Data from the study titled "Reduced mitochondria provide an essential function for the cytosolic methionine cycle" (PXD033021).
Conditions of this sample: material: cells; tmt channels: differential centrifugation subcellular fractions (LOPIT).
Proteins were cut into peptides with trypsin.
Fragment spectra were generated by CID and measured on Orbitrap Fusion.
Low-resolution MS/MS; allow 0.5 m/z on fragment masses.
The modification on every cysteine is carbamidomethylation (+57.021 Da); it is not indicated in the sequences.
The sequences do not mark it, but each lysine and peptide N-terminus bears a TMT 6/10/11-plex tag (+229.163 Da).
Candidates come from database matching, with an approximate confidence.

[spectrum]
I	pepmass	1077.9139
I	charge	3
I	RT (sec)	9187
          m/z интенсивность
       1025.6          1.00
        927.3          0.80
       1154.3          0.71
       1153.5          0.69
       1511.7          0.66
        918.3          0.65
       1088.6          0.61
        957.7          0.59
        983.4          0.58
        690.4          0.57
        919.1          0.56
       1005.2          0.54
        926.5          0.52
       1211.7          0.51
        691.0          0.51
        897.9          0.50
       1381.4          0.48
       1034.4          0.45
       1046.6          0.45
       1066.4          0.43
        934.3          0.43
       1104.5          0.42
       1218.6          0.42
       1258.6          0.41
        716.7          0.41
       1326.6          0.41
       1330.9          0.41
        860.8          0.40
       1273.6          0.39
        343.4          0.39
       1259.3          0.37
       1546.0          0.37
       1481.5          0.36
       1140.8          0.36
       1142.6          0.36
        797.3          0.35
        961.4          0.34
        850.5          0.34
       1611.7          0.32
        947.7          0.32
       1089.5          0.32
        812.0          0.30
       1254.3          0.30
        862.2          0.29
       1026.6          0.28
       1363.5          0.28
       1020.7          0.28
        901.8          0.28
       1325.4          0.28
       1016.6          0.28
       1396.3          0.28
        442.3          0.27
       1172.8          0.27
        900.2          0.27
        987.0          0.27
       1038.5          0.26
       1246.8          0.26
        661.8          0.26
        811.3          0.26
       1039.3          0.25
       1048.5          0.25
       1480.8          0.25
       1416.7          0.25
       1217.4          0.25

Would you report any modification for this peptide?
No modification to report.

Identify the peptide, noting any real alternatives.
{"LVFVTEVAPHGIEVNAGEDVPLPFAEPR": "99%"}

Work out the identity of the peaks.
343.4 b1
442.3 b2
661.8 b10 2+
690.4 b11 2+
811.3 y7-H2O or b13 2+
860.8 b14 2+
918.3 b15 2+
926.5 y8
927.3 y17 2+
1025.6 y9
1026.6 y9 iso1
1046.6 b18 2+
1088.6 b8
1089.5 b8 iso1
1104.5 b19 2+
1140.8 y10
1153.5 b20 2+
1258.6 b22 2+
1326.6 y12
1416.7 b25 2+
1480.8 b26 2+
1511.7 y14

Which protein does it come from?
Vacuolar protein sorting-associated protein 13a (PAPYR_9288, A0ABQ8UEC9), residues 598 to 625.

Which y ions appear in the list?
y8, y9, y10, y12, y14 and y17.

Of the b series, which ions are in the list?
b1, b2, b8, b10, b11, b14, b15, b18, b19, b20, b22, b25 and b26.

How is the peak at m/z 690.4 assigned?
For m/z 690.4, the assignment is b11 2+: the first 11 residues (LVFVTEVAPHG), charge 2+.